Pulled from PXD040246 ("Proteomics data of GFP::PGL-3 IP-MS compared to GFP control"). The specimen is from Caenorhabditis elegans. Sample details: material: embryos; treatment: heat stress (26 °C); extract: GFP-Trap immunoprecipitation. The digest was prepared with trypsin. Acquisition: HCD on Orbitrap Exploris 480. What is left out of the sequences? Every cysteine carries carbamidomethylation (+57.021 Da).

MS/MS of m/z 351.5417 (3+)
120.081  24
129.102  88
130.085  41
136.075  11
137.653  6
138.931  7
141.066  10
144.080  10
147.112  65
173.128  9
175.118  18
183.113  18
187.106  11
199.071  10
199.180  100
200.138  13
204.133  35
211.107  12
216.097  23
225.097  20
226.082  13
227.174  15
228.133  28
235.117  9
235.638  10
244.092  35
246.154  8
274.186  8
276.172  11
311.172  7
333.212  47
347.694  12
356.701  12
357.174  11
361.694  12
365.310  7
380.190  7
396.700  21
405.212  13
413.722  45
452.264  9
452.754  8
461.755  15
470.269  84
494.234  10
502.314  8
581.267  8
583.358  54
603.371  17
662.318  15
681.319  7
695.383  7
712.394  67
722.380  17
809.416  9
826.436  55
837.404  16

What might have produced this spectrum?
LLNEIHSVK
Confidence: 0.99

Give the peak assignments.
* 199.180 = a2
* 129.102 = y1-18
* 470.269 = y4
* 712.394 = y6
* 147.112 = y1
* 826.436 = y7
* 583.358 = y5
* 333.212 = y3
* 413.722 = y7^2
* 130.085 = y1-17
* 244.092 = internal NE
* 228.133 = internal LN
* 216.097 = internal NE-28
* 225.097 = internal HS
* 461.755 = y8-17^2
* 227.174 = b2
* 405.212 = y7-17^2
* 226.082 = internal NE-18
* 200.138 = internal LN-28
* 356.701 = y6^2
* 347.694 = y6-18^2
* 357.174 = internal LNE
* 187.106 = internal SV
* 235.638 = y4^2
* 494.234 = internal NEIH
* 452.264 = y4-18
* 809.416 = y7-17
* 380.190 = internal EIH